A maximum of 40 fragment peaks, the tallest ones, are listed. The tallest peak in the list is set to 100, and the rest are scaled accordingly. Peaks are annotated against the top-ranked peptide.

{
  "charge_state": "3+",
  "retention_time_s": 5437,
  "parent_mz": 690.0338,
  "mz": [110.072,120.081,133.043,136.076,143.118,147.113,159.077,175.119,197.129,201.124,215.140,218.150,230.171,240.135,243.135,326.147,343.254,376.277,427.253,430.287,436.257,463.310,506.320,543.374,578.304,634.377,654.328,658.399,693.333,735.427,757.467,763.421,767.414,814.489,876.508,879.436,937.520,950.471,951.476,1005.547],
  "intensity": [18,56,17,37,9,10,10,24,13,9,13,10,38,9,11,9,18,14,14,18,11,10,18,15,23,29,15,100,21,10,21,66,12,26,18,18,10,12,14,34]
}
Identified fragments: y1 +R = 175.12, y5 = 578.30, y6 +D = 693.33, y8 +SV = 879.44, y9 +A = 950.47, b1 +[TMT6plex]-L = 343.25, b2 +Y = 506.32, b3 +Q = 634.38, b4 +E = 763.42, b5 +I = 876.51, b6 +E = 1005.55, a4 = 735.43, internal-AS = 159.08, internal-EI-CO = 215.14, internal-EI = 243.14, internal-IEIA = 427.25, F immonium = 120.08, Y immonium = 136.08, whole tag = 230.17, y9 M+1 = 951.48
Ranking:
1. [TMT6plex]-LYQEIEIASVDAFQGR	confident, 99%
Theoretical neutral mass: 2067.0840 Da
Precursor mass error: -2.1 ppm
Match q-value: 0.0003
Protein: Regulator of nonsense transcripts 1 homolog (Upf1, Q9VYS3)
Organism: Drosophila melanogaster

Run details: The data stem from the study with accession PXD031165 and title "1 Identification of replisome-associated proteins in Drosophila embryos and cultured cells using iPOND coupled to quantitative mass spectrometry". Sample origin: Drosophila melanogaster. Sample details: extract: iPOND streptavidin pull-down of EdU-labelled nascent chromatin; multiplexed conditions: EdU pulse and thymidine chase replicates. The proteins were cleaved with trypsin. Fragmentation method: HCD.